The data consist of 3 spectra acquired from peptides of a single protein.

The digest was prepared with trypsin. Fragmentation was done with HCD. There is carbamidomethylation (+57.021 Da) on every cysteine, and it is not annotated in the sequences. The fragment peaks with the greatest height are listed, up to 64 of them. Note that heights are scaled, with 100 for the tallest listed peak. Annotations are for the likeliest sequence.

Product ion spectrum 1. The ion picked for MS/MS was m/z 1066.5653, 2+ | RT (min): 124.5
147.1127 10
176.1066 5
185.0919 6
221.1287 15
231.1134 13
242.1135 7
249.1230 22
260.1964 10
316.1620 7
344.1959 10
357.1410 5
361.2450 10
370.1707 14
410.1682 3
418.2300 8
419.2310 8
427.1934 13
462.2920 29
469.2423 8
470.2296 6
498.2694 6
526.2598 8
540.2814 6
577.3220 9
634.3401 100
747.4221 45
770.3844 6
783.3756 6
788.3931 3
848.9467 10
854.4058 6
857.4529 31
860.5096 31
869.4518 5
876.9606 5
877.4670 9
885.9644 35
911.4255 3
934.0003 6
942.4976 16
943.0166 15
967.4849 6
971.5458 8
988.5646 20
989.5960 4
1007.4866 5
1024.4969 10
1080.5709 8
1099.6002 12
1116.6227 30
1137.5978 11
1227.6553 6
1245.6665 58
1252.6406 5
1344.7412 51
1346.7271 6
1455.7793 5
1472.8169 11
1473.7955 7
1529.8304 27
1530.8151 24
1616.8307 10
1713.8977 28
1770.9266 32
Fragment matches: y1 +K 147.1127 | y2 +L 260.1964 | y3 +T 361.2450 | y4 +T 462.2920 | y5 +D 577.3220 | y6 +G 634.3401 | y7 +I 747.4221 | y8 +L 860.5096 | y9 +Q 988.5646 | y10 +Q 1116.6227 | y11 +E 1245.6665 | y12 +V 1344.7412 | y14 +GQ 1529.8304 | y15 +S 1616.8307 | y16 +P 1713.8977 | y16 2+ 857.4529 | y17 +G 1770.9266 | y17 2+ 885.9644 | y18 2+ +I 942.4976 | b2 +FT 249.1230 | b4 +IG 419.2310 | b8 788.3931 | y9-NH3 971.5458 | y10-NH3 1099.6002 | y11-H2O 1227.6553 | y13-NH3 1455.7793 | y16-NH3 2+ 848.9467 | y17-H2O 2+ 876.9606 | y18-NH3 2+ 934.0003 | b2-H2O 231.1134 | b3-H2O 344.1959 | b5-H2O 498.2694 | b8-H2O 770.3844 | b9-H2O 869.4518 | a2 221.1287 | int PS 185.0919 | int GPS 242.1135 | int PSGQ 370.1707 | int PSGQV 469.2423 | y17-H2O 2+ M+1 877.4670
What it could be:
1. FTIGPSGQVEQQLIGDTTLK [99%]

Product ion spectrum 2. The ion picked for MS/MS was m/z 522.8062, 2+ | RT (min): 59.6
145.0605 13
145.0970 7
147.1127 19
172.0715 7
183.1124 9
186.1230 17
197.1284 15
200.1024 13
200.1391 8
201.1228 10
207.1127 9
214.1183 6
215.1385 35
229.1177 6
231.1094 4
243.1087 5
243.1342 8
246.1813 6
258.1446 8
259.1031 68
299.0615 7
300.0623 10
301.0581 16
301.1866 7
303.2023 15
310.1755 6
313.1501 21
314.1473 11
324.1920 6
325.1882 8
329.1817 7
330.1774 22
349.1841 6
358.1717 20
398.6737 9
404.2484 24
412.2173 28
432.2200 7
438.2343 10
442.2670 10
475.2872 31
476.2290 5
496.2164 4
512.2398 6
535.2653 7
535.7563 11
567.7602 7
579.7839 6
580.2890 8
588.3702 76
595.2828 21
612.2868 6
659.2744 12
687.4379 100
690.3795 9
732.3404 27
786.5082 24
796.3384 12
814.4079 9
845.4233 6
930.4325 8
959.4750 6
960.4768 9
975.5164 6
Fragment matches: y1 +K 147.1127 | y2 +V 246.1813 | y3 +G 303.2023 | y4 +T 404.2484 | y5 +A 475.2872 | y6 +I 588.3702 | y7 +V 687.4379 | y8 +V 786.5082 | b2 +SG 145.0605 | b3 +N 259.1031 | b4 +V 358.1717 | y9-NH3 2+ 442.2670 | a3 231.1094 | a4 330.1774 | int GN 172.0715 | int NV-CO 186.1230 | int NV 214.1183 | int TGV 258.1446 | int ATGV 329.1817
What it could be:
1. SGNVVIATGVK [99%]

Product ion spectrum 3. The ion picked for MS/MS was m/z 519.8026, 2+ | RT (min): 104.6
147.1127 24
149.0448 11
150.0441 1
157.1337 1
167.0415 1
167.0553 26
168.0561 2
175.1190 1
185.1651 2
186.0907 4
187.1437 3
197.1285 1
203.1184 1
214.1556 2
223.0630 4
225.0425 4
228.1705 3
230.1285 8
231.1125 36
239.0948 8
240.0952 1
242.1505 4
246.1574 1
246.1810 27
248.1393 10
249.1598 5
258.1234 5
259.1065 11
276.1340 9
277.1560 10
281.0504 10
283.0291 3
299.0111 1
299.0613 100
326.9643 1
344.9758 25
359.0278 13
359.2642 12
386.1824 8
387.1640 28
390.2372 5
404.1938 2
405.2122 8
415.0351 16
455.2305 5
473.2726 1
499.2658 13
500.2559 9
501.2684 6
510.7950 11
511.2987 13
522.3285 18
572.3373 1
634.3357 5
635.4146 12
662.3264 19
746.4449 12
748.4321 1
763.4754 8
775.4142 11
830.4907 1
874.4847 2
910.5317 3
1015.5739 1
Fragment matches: y1 +K 147.1127 | y2 +V 246.1810 | y3 +I 359.2642 | y4 +Y 522.3285 | y5 +L 635.4146 | y6 +Q 763.4754 | y7 +F 910.5317 | b2 +QF 276.1340 | b3 +Q 404.1938 | y2-H2O 228.1705 | y6-NH3 746.4449 | b2-H2O 258.1234 | b2-NH3 259.1065 | b3-H2O 386.1824 | b3-NH3 387.1640 | b4-H2O 499.2658 | b4-NH3 500.2559 | b5-H2O 662.3264 | b6-H2O 775.4142 | b7-H2O 874.4847 | a2 248.1393 | precursor-H2O 2+ 510.7950 | int QL-CO 214.1556 | int QL 242.1505 | int LY-CO 249.1598 | int LY 277.1560 | int LYI 390.2372 | int QLY 405.2122 | precursor-H2O 2+ M+1 511.2987
What it could be:
1. QFQLYIVK [99%]

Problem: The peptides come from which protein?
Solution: AgmX/PglI C-terminal domain-containing protein (B9G79_11440, A0A1Z3N9K6, Bdellovibrio bacteriovorus).

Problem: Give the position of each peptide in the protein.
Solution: QFQLYIVK (120-127), SGNVVIATGVK (309-319), FTIGPSGQVEQQLIGDTTLK (431-450).

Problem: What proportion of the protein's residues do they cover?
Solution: 39 of 488 amino acid residues (8%).